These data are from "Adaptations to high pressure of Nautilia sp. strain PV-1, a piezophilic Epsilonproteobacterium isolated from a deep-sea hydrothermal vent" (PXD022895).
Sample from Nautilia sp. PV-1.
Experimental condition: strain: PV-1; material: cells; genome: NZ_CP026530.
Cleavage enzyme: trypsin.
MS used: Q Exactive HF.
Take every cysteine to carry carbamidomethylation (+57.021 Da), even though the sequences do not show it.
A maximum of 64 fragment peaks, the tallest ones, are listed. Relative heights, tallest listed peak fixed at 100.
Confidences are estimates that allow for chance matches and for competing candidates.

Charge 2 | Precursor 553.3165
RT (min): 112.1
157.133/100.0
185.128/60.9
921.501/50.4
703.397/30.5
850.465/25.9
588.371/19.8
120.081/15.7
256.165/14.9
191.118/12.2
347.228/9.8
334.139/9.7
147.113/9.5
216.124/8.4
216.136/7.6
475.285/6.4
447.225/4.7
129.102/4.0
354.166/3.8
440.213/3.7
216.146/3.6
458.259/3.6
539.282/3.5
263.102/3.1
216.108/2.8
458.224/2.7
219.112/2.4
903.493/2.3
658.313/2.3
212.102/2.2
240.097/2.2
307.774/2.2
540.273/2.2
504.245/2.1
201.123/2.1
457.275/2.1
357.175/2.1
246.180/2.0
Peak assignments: 147.113: y1; 246.180: y2; 347.228: y3; 475.285: y4; 588.371: y5; 703.397: y6; 850.465: y7; 921.501: y8; 185.128: b2; 256.165: b3; 129.102: y1-H2O; 457.275: y4-H2O; 458.259: y4-NH3; 903.493: y8-H2O; 157.133: a2; 191.118: internal AF-CO; 201.123: internal TV; 219.112: internal AF; 263.102: internal FD; 334.139: internal AFD; 357.175: internal DIQ; 447.225: internal LAFD; 458.224: internal DIQT; 504.245: internal FDIQ; 120.081: F immonium
Putative peptide: ALAFDIQTVK [99%]
Elemental formula: C51H84N12O15; Share of listed intensity explained: 90%; Backbone bonds with an ion: 8 of 9; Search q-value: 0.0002; Source protein: Abc transport system permease protein (NAMH_0081, B9L7B4); Protein positions: 179-188